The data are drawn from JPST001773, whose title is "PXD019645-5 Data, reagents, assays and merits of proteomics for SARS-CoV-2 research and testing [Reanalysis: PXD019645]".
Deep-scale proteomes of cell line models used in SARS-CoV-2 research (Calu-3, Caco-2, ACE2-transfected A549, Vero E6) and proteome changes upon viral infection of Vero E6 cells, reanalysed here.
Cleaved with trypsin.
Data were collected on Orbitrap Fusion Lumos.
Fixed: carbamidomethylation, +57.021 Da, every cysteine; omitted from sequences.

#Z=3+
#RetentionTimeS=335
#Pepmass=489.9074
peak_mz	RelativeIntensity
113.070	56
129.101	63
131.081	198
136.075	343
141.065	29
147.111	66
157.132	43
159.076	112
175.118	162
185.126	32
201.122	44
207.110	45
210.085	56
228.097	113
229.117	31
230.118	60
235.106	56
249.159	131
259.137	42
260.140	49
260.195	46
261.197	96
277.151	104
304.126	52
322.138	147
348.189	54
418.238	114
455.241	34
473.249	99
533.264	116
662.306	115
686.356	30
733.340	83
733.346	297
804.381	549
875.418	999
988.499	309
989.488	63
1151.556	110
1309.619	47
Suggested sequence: ASSAYLAAAEDKDR (0.99)
Modifications: none | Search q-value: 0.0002
Ion assignments: 131.081 [a2], 136.075 [immonium Y], 141.065 [b2-H2O], 157.132 [int. LA-CO], 159.076 [b2], 175.118 [y1], 185.126 [int. LA], 207.110 [int. AY-CO], 228.097 [b3-H2O], 235.106 [int. AY], 249.159 [int. YL-CO], 277.151 [int. YL], 304.126 [int. SAY-H2O], 322.138 [int. SAY], 348.189 [int. AYL], 418.238 [y3], 533.264 [y4], 662.306 [y5], 733.346 [y6], 804.381 [y7], 875.418 [y8], 988.499 [y9], 1151.556 [y10], 1309.619 [y12]